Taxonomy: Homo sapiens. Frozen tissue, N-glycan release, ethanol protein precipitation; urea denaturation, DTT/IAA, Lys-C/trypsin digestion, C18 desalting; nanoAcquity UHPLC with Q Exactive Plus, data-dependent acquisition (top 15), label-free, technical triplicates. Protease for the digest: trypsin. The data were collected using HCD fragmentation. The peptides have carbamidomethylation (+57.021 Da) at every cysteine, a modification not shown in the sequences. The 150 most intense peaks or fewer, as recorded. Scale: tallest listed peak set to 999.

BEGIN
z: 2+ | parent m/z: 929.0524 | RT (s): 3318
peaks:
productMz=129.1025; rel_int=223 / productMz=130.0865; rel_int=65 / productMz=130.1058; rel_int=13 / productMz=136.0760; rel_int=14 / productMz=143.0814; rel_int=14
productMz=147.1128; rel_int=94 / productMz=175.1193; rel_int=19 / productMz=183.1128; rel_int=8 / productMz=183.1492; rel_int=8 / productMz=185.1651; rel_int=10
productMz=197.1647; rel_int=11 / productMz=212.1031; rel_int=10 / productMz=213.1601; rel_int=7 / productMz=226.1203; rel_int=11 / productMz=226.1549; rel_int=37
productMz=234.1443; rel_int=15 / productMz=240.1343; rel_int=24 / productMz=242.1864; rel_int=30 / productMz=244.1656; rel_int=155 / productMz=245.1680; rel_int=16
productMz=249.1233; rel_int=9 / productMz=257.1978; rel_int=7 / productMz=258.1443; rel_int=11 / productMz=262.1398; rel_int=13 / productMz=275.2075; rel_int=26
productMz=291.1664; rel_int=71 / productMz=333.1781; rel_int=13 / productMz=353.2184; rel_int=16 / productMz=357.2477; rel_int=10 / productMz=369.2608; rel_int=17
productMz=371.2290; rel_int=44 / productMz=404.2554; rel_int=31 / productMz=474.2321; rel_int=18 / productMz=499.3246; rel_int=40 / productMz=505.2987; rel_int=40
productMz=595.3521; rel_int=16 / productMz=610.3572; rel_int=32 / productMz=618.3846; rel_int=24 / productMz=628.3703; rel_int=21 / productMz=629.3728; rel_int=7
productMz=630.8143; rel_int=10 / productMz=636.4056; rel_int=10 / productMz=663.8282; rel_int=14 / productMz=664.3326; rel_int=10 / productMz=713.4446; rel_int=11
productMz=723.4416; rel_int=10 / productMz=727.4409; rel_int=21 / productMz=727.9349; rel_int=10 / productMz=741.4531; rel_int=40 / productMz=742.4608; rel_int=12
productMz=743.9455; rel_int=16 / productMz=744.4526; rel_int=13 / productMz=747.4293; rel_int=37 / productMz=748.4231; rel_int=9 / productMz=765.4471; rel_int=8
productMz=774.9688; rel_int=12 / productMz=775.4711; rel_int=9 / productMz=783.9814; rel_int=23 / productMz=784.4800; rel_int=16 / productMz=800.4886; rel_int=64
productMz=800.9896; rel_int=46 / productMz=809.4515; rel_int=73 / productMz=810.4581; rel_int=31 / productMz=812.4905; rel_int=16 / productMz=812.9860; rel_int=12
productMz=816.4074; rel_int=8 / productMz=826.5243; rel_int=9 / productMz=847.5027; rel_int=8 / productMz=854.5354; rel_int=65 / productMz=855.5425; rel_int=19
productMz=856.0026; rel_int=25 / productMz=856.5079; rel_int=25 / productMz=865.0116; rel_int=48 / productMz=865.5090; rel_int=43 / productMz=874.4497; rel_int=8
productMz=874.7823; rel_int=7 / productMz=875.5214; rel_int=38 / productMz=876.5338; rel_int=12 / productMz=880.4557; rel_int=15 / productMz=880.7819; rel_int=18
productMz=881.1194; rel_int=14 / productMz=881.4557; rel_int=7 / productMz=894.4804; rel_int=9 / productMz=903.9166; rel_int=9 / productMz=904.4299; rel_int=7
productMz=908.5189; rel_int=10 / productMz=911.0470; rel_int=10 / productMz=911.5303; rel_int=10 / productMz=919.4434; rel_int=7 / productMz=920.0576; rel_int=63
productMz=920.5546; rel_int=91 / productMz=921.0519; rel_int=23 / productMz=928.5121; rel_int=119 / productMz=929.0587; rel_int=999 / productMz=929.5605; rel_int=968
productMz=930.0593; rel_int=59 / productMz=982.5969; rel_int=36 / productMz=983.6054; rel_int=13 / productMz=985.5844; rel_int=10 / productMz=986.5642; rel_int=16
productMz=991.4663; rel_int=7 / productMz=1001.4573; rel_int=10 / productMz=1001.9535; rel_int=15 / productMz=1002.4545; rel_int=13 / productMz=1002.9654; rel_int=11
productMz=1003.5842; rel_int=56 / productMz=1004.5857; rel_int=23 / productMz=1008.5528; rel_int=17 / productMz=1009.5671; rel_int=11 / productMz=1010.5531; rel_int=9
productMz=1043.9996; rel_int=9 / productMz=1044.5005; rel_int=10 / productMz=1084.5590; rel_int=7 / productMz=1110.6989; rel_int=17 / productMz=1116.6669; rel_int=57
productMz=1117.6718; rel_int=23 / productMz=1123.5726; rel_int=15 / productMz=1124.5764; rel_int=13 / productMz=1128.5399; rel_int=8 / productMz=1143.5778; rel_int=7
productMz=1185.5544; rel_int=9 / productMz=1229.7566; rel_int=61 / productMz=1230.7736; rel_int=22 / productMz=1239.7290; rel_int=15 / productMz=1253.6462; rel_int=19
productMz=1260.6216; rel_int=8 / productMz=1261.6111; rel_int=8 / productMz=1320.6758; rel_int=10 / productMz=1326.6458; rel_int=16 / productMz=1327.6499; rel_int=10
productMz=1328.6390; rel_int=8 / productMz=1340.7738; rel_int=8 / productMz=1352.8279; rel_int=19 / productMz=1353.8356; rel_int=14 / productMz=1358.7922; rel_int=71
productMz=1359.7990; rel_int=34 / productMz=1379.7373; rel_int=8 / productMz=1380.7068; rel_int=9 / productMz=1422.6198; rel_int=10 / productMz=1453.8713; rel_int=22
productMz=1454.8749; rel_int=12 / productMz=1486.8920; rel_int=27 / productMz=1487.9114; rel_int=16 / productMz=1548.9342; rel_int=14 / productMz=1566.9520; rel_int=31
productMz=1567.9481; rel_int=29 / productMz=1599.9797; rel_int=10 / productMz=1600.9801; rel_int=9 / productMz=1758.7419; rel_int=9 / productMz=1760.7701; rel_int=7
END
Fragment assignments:
| m/z | ion |
|---|---|
| 147.11 | y1 |
| 234.14 | y2 |
| 291.17 | y3 |
| 404.26 | y4 |
| 505.30 | y5 |
| 618.38 | y6 |
| 747.43 | y7 |
| 875.52 | y8 |
| 1003.58 | y9 |
| 1116.67 | y10 |
| 1229.76 | y11 |
| 1358.79 | y12 |
| 1486.89 | y13 |
| 743.95 | y13++ |
| 1599.98 | y14 |
| 800.49 | y14++ |
| 865.01 | y15++ |
| 258.14 | b2 |
| 371.23 | b3 |
| 499.32 | b4 |
| 628.37 | b5 |
| 741.45 | b6 |
| 854.54 | b7 |
| 982.60 | b8 |
| 1110.70 | b9 |
| 1239.73 | b10 |
| 1352.83 | b11 |
| 1453.87 | b12 |
| 727.44 | b12++ |
| 1566.95 | b13 |
| 783.98 | b13++ |
| 812.49 | b14++ |
| 856.00 | b15++ |
| 129.10 | y1-H2O |
| 130.09 | y1-NH3 |
| 985.58 | y9-H2O |
| 986.56 | y9-NH3 |
| 1340.77 | y12-H2O |
| 240.13 | b2-H2O |
| 353.22 | b3-H2O |
| 610.36 | b5-H2O |
| 723.44 | b6-H2O |
| 1548.93 | b13-H2O |
| 774.97 | b13-H2O++ |
| 847.50 | b15-NH3++ |
| 920.06 | precursor-H2O++ |
| 920.55 | precursor-NH3++ |
| 929.06 | precursor++ |
| 242.19 | internal LK |
| 130.11 | y1-H2O M+1 |
| 629.37 | b5 M+1 |
| 742.46 | b6 M+1 |
| 744.45 | y13++ M+1 |
| 775.47 | b13-H2O++ M+1 |
| 784.48 | b13++ M+1 |
| 800.99 | y14++ M+1 |
| 812.99 | b14++ M+1 |
| 855.54 | b7 M+1 |
| 856.51 | b15++ M+1 |
| 865.51 | y15++ M+1 |
| 921.05 | precursor-NH3++ M+1 |
| 929.56 | precursor++ M+1 |
| 930.06 | precursor++ M+2 |
| 983.61 | b8 M+1 |
| 1004.59 | y9 M+1 |
| 1117.67 | y10 M+1 |
| 1353.84 | b11 M+1 |
| 1359.80 | y12 M+1 |
| 1454.87 | b12 M+1 |
| 1567.95 | b13 M+1 |
| 1600.98 | y14 M+1 |
Putative peptide: KELKELIQKELTIGSK - 99%
Chemical formula: C83H149N21O26 | Theoretical neutral mass: 1856.0983 Da | Bond coverage: 15 of 15 | Organism: Homo sapiens | Measured neutral mass: 1856.090 Da | Order not fixed by the main ion series: none